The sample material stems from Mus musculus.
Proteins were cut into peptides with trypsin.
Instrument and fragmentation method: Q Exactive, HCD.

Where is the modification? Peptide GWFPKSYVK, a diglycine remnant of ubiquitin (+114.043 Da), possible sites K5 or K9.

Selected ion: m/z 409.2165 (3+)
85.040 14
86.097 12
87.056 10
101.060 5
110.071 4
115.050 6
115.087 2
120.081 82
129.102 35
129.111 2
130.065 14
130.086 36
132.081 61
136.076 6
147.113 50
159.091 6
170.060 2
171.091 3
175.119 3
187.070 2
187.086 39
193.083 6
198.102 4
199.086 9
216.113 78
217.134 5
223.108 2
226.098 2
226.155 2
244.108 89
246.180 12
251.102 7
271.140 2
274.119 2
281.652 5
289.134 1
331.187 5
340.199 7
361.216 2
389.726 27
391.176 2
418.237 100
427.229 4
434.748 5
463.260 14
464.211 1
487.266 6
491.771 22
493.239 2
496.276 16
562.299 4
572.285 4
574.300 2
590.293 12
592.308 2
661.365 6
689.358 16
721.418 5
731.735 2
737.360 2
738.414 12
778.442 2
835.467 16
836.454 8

The position is K5, as in GWFPK[GG]SYVK. Take y1 at 147.113, y2 at 246.180 and y4 at 496.276: this evidence fits K5 and not K9.

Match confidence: 99%
Peak assignments:
  147.113 y1
  246.180 y2
  496.276 y4
  738.414 y5
  835.467 y6
  418.237 y6++
  491.771 y7++
  244.108 b2
  391.176 b3
  129.102 y1-H2O
  130.086 y1-NH3
  226.098 b2-H2O
  216.113 a2
  223.108 internal SY-CO
  251.102 internal SY
  340.199 internal PK[GG]
  427.229 internal PK[GG]S
  487.266 internal FPK[GG]
  493.239 internal K[GG]SY
  574.300 internal FPK[GG]S
  590.293 internal PK[GG]SY
  592.308 internal K[GG]SYV
  689.358 internal PK[GG]SYV
  120.081 imm(F)
  136.076 imm(Y)
  159.091 imm(W)